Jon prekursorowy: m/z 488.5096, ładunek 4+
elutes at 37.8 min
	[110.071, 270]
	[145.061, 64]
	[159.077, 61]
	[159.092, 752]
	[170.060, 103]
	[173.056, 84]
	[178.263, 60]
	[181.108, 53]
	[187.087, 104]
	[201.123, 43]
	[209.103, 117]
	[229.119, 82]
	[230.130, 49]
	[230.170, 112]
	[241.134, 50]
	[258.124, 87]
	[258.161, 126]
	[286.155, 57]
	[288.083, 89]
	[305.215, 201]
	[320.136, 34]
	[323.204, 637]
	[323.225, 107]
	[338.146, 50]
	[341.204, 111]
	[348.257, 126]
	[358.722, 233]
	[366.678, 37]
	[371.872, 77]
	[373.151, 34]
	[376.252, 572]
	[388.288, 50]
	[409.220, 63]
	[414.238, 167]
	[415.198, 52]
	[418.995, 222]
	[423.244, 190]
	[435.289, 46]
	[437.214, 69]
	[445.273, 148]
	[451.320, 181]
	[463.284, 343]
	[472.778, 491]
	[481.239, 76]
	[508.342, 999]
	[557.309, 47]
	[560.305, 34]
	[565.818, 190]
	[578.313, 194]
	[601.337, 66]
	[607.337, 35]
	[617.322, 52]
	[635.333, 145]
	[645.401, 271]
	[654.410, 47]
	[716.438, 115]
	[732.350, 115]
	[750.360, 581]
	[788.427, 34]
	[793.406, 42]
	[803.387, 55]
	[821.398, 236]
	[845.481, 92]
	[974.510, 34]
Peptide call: [+304.2071]-ASN[+0.9840]GDAWVEAHGK[+304.2071]
Match probability: 0.99
Intensity explained: 87%
Cleavages seen: 12 of 12
From protein: Stress-70 protein, mitochondrial (Hspa9, P38647)
Protein positions: 147-159
Taxon: Mus musculus
Order not fixed by the main ion series: none
What each peak is: Imm-H 110.071, N[+0.9840]G-CO internal 145.061, Imm-W 159.092, N[+0.9840]G internal 173.056, AH-CO internal 181.108, VE-CO internal 201.123, AH internal 209.103, VE internal 229.119, AW-CO internal 230.130, AW internal 258.124, WV-CO internal 258.161, WV internal 286.155, N[+0.9840]GD internal 288.083, cleaved tag 305.215, EAH-H2O internal 320.136, y3^2+ 323.204, EAH internal 338.146, a1 348.257, y4^2+ 358.722, DAW internal 373.151, b1 376.252, y5-H2O^2+ 414.238, WVE internal 415.198, y5^2+ 423.244, a2 435.289, VEAH internal 437.214, b2-H2O 445.273, y1 451.320, b2 463.284, y6^2+ 472.778, y2 508.342, y7-NH3^2+ 557.309, b3-H2O 560.305, y7^2+ 565.818, b3 578.313, y8^2+ 601.337, a4 607.337, b4-H2O 617.322, b4 635.333, y3 645.401, y4 716.438, b5-H2O 732.350, b5 750.360, a6 793.406, b6-H2O 803.387, b6 821.398, y5 845.481

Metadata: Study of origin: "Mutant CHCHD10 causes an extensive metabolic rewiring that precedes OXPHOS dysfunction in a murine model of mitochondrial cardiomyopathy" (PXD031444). Source organism: Mus musculus. The sample: material: heart. The peptides come from proteins digested with trypsin. Peptides were fragmented with HCD and the spectra were recorded on Orbitrap Fusion Lumos.